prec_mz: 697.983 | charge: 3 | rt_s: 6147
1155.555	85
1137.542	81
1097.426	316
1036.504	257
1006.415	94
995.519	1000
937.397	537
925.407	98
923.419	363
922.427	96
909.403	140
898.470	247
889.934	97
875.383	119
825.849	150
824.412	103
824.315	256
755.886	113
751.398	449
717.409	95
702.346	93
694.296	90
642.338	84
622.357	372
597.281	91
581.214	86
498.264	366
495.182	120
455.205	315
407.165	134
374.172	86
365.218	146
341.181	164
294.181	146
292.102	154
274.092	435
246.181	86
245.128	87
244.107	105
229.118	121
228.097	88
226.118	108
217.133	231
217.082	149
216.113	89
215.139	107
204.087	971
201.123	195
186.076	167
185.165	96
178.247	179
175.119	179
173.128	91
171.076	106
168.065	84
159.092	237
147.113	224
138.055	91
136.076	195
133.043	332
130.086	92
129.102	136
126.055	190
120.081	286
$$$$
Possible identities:
* GWGPHC[Carbamidomethyl]EIC[Carbamidomethyl]PFQ[Deamidated]GTVAFK [99%]
Modified residues: carbamidomethylation on C6, carbamidomethylation on C9 and deamidation on Q12
Molecular formula: C95H134N24O26S2
Matched intensity: 45%
Bonds covered: 10 of 17
Protein match: Fibrillin-1 (FBN1, P35555)
What each peak is: 120.081: imm(F); 129.102: y1-H2O; 130.086: y1-NH3; 133.043: imm(C(cam)); 147.113: y1; 159.092: imm(W); 216.113: a2; 244.107: b2; 294.181: y2; 365.218: y3; 374.172: int. PFQ[Deamidated]; 498.264: y9^2; 622.357: y6; 751.398: y7; 824.315: b7; 898.470: y8; 909.403: a8; 937.397: b8; 995.519: y9; 1097.426: b9; 1137.542: y10-H2O; 1155.555: y10

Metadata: Organism(s): Homo sapiens. Spatial proteomics of human lumbar intervertebral discs from a young and an aged cadaver, sampling 11 locations (outer and inner annulus fibrosus, nucleus pulposus and transition zone) across three disc levels to build a reference proteome and describe age-related changes. Conditions of this sample: material: intervertebral disc; extract: 4M guanidine hydrochloride extract, tryptic peptides; fraction: high pH reversed-phase fraction 2. The proteins had been digested by trypsin. Acquisition: HCD on Orbitrap Fusion Lumos.